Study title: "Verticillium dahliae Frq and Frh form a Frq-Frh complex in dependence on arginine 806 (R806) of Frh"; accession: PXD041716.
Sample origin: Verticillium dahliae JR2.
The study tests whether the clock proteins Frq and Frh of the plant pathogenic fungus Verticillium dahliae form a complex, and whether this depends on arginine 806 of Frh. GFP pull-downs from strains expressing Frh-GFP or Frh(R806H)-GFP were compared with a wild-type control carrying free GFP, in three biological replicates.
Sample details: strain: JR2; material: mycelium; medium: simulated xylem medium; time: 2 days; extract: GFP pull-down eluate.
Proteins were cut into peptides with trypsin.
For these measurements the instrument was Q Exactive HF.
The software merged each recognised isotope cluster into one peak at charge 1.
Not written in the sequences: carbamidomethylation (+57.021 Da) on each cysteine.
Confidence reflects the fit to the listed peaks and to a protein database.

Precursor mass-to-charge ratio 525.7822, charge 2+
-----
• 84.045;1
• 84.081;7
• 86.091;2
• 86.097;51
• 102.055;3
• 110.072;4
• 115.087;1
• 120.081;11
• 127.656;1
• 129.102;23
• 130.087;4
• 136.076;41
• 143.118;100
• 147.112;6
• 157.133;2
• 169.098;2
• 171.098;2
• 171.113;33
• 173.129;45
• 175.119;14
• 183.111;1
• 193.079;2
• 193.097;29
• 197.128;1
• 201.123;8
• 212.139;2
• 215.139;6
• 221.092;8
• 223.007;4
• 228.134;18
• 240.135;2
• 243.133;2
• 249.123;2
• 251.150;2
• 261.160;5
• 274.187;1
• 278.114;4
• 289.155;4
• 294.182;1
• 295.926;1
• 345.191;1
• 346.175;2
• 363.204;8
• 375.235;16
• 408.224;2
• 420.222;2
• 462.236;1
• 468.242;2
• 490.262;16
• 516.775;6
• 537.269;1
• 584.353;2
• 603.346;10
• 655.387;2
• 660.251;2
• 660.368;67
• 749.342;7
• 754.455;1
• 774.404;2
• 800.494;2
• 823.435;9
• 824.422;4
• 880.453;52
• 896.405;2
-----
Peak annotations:
86.097,imm L/I
136.076,imm Y
143.118,a2
171.113,b2
173.129,internal-TV-CO
175.119,y1
183.111,internal-TV-H2O
193.097,internal-GY-CO
201.123,internal-TV
221.092,internal-GY
228.134,b3
274.187,y2
278.114,internal-GYG
375.235,y3
490.262,y4
516.775,precursor-H2O(2+)
603.346,y5
660.368,y6
823.435,y7
880.453,y8
Candidate sequences:
  GLGYGIDTVR: 0.99
Elemental formula: C46H75N13O15 | Explained intensity: 78% | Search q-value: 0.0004 | Order not fixed by the main ion series: G1-L2